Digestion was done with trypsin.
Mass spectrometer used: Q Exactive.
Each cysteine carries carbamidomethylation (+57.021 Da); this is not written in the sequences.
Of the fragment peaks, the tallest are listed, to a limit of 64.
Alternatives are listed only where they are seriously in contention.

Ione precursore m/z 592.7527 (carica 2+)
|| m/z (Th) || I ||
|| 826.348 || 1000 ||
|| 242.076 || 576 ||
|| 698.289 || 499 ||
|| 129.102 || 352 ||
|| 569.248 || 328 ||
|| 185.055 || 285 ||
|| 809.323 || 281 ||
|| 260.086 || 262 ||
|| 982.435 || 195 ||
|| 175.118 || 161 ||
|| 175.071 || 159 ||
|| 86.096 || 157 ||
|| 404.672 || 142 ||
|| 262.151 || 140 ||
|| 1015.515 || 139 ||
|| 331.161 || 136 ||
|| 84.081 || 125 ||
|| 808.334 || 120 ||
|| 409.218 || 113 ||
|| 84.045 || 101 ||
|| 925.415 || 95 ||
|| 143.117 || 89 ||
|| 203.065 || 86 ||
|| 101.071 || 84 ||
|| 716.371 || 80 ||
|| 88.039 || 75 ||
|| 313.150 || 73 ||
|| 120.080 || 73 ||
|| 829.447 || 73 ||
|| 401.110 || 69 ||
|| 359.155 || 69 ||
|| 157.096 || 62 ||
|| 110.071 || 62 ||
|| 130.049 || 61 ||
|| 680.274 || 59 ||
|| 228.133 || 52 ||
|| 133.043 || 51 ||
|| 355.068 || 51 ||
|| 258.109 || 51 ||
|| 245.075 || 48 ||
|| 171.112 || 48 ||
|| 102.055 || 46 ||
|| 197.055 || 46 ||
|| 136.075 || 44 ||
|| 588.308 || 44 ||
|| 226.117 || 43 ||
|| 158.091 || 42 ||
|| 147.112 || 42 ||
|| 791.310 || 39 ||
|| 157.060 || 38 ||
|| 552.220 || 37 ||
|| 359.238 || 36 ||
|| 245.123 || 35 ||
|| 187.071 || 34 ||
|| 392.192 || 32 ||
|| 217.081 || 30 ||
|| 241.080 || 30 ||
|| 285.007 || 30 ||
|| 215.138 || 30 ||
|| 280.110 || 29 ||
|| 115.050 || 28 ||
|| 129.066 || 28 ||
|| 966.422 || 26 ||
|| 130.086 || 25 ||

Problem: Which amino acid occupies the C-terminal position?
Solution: Arginine, symbol R.

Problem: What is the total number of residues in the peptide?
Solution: Its length is 10 residues.

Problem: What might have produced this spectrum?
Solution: DSGVQECFSR, 99%

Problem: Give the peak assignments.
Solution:
84.045	imm(E-18)
88.039	a1
101.071	imm(Q)
102.055	imm(E)
120.080	imm(F)
129.102	internal-GV-28
133.043	imm(C(cam))
157.096	internal-GV
158.091	y1-17
175.071	a2
175.118	y1
185.055	b2-18
203.065	b2
228.133	internal-VQ
242.076	b3-18
245.123	y2-17
258.109	internal-QE
260.086	b3
262.151	y2
331.161	a4
359.155	b4
392.192	y3-17
404.672	y6-18^2
409.218	y3
552.220	y4-17
569.248	y4
680.274	y5-18
698.289	y5
808.334	y6-18
809.323	y6-17
826.348	y6
925.415	y7
982.435	y8

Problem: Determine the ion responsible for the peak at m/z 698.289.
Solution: At m/z 698.289 the ion is y5, which denotes the last 5 residues (ECFSR), charge 1+.